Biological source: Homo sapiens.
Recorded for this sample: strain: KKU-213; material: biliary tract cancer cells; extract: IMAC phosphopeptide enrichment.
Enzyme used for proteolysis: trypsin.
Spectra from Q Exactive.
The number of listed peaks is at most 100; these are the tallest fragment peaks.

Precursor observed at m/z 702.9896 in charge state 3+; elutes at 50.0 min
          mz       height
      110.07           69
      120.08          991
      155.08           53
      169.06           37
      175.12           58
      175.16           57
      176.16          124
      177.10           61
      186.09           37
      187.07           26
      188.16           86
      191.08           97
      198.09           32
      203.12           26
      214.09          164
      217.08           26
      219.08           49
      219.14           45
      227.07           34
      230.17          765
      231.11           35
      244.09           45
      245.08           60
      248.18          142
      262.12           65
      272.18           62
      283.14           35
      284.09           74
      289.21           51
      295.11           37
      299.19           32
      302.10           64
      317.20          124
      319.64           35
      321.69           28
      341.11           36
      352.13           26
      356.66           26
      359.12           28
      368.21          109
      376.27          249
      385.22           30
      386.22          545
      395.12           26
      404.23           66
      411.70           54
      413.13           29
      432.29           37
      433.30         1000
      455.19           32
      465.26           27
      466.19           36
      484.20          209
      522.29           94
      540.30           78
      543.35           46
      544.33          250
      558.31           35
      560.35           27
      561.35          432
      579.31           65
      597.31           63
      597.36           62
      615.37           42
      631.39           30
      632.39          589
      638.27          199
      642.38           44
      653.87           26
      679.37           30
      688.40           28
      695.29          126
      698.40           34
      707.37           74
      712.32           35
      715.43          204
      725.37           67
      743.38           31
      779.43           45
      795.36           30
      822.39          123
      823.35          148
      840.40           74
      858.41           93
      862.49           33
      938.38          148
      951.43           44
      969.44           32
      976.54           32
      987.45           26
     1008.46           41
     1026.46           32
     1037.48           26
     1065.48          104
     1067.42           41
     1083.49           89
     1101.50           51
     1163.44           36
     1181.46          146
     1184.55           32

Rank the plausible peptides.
{"[+229.1629]-SS[+79.9663]PGGQDEGGFM[+15.9949]AQGK[+229.1629]": 0.98}

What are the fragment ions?
433.30 → y2
120.08 → F immonium
230.17 → cleaved tag
632.39 → y4
386.22 → b2-H3PO4
561.35 → y3
544.33 → y3-NH3
376.27 → y1
484.20 → b2
715.43 → y5-CH4SO
638.27 → b4
823.35 → b6
938.38 → b7
1181.46 → b10
695.29 → b5
317.20 → b1
191.08 → internal-M[+15.9949]A-CO
1083.49 → b10-H3PO4
540.30 → b4-H3PO4
840.40 → b7-H3PO4
284.09 → internal-DEG-H2O
725.37 → b6-H3PO4
262.12 → internal-GGF
302.10 → internal-DEG
597.31 → b5-H3PO4
245.08 → internal-DE
155.08 → internal-PG
289.21 → a1
219.08 → internal-M[+15.9949]A
543.35 → y3-H2O
779.43 → y5
244.09 → internal-QD
615.37 → y4-NH3
1067.42 → b8
169.06 → internal-EG-H2O
186.09 → internal-GQ
295.11 → internal-FM[+15.9949]
1163.44 → b10-H2O
466.19 → b2-H2O
227.07 → internal-DE-H2O
862.49 → y6-CH4SO
976.54 → y8-CH4SO
455.19 → internal-PGGQD
1026.46 → b9-H3PO4
969.44 → b8-H3PO4
795.36 → a6
359.12 → internal-DEGG
187.07 → internal-EG
217.08 → internal-DE-CO
352.13 → internal-GFM[+15.9949]